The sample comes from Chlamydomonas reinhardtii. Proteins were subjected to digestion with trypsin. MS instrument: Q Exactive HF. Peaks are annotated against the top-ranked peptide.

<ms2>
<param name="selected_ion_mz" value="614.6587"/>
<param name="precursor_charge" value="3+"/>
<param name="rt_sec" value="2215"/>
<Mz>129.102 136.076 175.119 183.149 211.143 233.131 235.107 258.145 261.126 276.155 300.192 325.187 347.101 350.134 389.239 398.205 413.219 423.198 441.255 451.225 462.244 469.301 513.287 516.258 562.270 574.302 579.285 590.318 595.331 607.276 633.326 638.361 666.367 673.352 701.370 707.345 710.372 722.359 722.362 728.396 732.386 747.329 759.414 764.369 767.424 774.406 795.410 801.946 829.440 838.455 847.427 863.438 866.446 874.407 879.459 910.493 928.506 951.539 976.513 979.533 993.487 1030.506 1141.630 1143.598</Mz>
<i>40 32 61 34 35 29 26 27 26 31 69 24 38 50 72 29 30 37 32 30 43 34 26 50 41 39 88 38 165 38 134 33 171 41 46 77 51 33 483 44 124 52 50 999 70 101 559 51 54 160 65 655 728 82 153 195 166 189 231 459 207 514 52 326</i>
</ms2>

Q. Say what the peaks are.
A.
y(1) +R: 175.119
y(3) +FE: 451.225
y(4) +Q: 579.285
y(5) +Q: 707.345
y(6) +G: 764.369
y(7) +V: 863.438
y(8) +L: 976.513
b(4): 441.255
b(6) +PG: 595.331
b(7) +A: 666.367
b(8) +E: 795.410
b(8)++: 398.205
b(9) +A: 866.446
b(10) +L: 979.533
a(9): 838.455
a(10): 951.539
internal LP-CO: 183.149
internal LP: 211.143
internal NLP: 325.187

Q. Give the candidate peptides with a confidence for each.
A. {"RGNLPGAEALVGQQFER": "99%"}

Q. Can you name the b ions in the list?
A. b4, b6, b7, b8, b9 and b10.

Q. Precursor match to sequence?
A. The m/z calculates to 614.6587, so the error is -0.1 ppm.

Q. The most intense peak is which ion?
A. The annotation at m/z 764.369 is y(6), which stands for the last 6 residues (GQQFER), charge 1+.